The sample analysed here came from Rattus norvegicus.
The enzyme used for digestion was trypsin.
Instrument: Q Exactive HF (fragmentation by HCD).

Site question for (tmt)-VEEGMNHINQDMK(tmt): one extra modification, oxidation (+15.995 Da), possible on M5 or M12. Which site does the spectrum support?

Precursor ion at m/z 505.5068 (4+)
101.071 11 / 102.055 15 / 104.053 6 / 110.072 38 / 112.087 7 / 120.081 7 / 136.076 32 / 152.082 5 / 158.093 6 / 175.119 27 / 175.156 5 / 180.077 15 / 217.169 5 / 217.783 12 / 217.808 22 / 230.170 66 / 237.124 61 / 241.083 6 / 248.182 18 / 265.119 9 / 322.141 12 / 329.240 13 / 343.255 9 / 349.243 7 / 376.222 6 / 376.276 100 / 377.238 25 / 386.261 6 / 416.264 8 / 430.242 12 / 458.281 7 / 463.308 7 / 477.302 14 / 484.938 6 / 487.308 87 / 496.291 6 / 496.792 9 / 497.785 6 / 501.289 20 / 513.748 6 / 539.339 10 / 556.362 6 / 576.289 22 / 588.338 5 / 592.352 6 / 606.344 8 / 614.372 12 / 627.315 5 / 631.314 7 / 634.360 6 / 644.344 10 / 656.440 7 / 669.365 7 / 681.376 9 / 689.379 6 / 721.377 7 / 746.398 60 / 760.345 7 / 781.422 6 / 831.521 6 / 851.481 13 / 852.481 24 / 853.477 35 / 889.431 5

So it is M12: (tmt)-VEEGMNHINQDM(ox)K(tmt). b_7^2 at 513.748, b_9^2 at 627.315 and b_6 at 889.431 will fit M12 but will not fit M5.

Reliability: high
Fragment matches: {"y_1": 376.276, "b_1": 329.240, "b_2": 458.281, "b_4": 644.344, "b_6": 889.431, "b_7^2": 513.748, "b_9^2": 627.315, "imm(Q)": 101.071, "imm(E)": 102.055, "imm(M)": 104.053, "imm(H)": 110.072, "whole tag": 230.170}